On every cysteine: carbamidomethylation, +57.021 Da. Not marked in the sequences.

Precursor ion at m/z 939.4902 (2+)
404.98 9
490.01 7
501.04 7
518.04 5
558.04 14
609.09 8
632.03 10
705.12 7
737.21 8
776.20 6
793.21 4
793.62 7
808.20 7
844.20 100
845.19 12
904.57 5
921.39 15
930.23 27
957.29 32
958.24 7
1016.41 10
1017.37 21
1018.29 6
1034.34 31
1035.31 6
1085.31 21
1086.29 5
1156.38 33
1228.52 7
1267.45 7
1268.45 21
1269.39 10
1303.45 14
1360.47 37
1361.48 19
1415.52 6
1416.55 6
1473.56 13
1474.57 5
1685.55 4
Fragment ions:
y6	632.03
y8 +PD	844.20
y9 +L	957.29
y10 +Q	1085.31
y11 +A	1156.38
y12 +F	1303.45
y13 +G	1360.47
y14 +I	1473.56
y14(2+)	737.21
y15(2+) +L	793.62
b3 +QYL	404.98
b4 +I	518.04
b7 +GFA	793.21
b8 +Q	921.39
b9 +L	1034.34
b4-17	501.04
b5-17	558.04
b6-17	705.12
b7-17	776.20
b9-18	1016.41
b9-17	1017.37
b11-18	1228.52
b16-18	1685.55
parent-18(2+)	930.23
y8 M+1	845.19
y9 M+1	958.24
b9-17 M+1	1018.29
b9 M+1	1035.31
y10 M+1	1086.29
y13 M+1	1361.48
y14 M+1	1474.57
Candidate: QYLIGFAQLPDAASLDR
Chance of being right: 99%
Next best: none found
Modifications: none; Chemical formula: C85H132N22O26; Calculated mass: 1876.9683 Da; Error: -1.3 ppm; Backbone bonds with an ion: 9 of 16; Residues whose order the peaks leave open: Q1-Y2, P10-D11, A12-R17

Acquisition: Source organism: Rhizobium cf. leguminosarum. Sample details: material: whole cell lysate; treatment: sulfoquinovose. Digestion enzyme: trypsin. MS instrument: LTQ Orbitrap Elite | fragmentation: CID. Low-resolution MS/MS; allow 0.5 m/z on fragment masses.